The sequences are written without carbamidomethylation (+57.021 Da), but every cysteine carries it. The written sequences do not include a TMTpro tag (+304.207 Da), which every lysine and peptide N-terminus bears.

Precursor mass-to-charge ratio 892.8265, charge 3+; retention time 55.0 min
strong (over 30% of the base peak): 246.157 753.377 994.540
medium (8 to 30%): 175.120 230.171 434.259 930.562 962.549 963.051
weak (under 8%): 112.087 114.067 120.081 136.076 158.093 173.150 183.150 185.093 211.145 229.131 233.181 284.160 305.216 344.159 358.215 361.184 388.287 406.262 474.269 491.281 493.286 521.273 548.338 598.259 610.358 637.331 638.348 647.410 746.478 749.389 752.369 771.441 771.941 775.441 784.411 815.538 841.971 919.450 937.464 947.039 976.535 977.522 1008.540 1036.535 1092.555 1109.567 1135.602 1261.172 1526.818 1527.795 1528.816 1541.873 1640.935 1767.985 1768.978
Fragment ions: 175.120 is y1+ +R; 246.157 is y2+ +A; 361.184 is y3+ +D; 474.269 is y4+ +L; 637.331 is y5+ +Y; 994.540 is y8+ +PLF; 1109.567 is y9+ +D; 1541.873 is y10+ +K; 771.441 is y10++; 1640.935 is y11+ +V; 962.549 is y14++ +PSV; 434.259 is b1+ +E; 491.281 is b2+ +G; 638.348 is b3+ +F; 753.377 is b4+ +D; 937.464 is b6+ +PS; 1036.535 is b7+ +V; 1135.602 is b8+ +V; 841.971 is b10++ +KD; 947.039 is b12++ +PL; 158.093 is y1-NH3+; 229.131 is y2-NH3+; 344.159 is y3-NH3+; 976.535 is y8-H2O+; 977.522 is y8-NH3+; 919.450 is b6-H2O+; 406.262 is a1+; 610.358 is a3+; 1008.540 is a7+; 183.150 is int. PL-CO; 185.093 is int. PS; 211.145 is int. PL; 284.160 is int. PSV; 358.215 is int. PLF; 548.338 is int. KD; 647.410 is int. VKD; 746.478 is int. VVKD; 749.389 is int. PLFYLD; 815.538 is int. PSVVK; 930.562 is int. PSVVKD; 112.087 is immonium R-NH3; 120.081 is immonium F; 136.076 is immonium Y; 305.216 is intact tag; 771.941 is y10++ isotope; 963.051 is y14++ isotope
Leading candidate: EGFDPSVVKDPLFYLDAR 99%
PTMs: only the fixed ones
Elemental formula: C112[13C]14H192N24[15N]4O35
Monoisotopic mass: 2675.4456 Da
Bonds covered: 15 of 17
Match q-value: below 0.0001
Source protein: Long-chain fatty acid transport protein 4 (Slc27a4, Q91VE0)
Order not fixed by the main ion series: P5-S6, P11-L12

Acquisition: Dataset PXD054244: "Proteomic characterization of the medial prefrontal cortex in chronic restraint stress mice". The sample analysed here came from Mus musculus. Proteolytic enzyme: trypsin. The instrument was Orbitrap Fusion Lumos.